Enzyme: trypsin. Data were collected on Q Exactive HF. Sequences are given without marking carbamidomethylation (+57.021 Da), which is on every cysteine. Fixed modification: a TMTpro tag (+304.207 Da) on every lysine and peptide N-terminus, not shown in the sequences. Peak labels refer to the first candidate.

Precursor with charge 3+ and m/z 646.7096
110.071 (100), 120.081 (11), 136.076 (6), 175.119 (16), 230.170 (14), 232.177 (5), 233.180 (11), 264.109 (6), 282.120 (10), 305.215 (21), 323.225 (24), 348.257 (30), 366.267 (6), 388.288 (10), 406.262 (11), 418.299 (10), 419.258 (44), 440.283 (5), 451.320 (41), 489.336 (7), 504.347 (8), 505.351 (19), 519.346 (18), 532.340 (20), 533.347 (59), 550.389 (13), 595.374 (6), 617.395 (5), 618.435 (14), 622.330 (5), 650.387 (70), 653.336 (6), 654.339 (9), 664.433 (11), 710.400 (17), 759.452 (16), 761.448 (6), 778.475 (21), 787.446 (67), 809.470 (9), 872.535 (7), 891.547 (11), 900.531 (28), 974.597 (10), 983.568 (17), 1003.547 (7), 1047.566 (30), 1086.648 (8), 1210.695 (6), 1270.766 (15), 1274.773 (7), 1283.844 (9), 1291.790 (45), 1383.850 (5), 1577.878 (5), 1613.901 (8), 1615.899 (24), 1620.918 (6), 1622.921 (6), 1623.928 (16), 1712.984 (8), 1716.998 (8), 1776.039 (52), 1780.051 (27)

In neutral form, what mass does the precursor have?
Neutral mass = 3 × (m/z − 1.00728) = 1937.107 Da.

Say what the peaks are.
Imm-H = 110.071, intact tag = 305.215, b1 = 406.262, y1 = 451.320, b2 = 519.346, y2 = 550.389, b3 = 650.387, y3 = 664.433, a4 = 759.452, y4-NH3 = 761.448, y4 = 778.475, b4 = 787.446, a5 = 872.535, b5 = 900.531, y6-CH4SO = 974.597, b6-CH4SO = 983.568, b6 = 1047.566, b8-CH4SO = 1210.695

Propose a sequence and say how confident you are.
TIMHLM[Oxidation]INNVK - 99%

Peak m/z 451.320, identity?
m/z 451.320 is y1: the last residue (K), charge 1+.

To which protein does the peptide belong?
Dynamin-3 (Dnm3, Q08877), residues 684 to 694.

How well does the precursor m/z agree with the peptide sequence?
The expected m/z is 646.7102, making the error -0.9 ppm.

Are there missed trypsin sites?
Zero.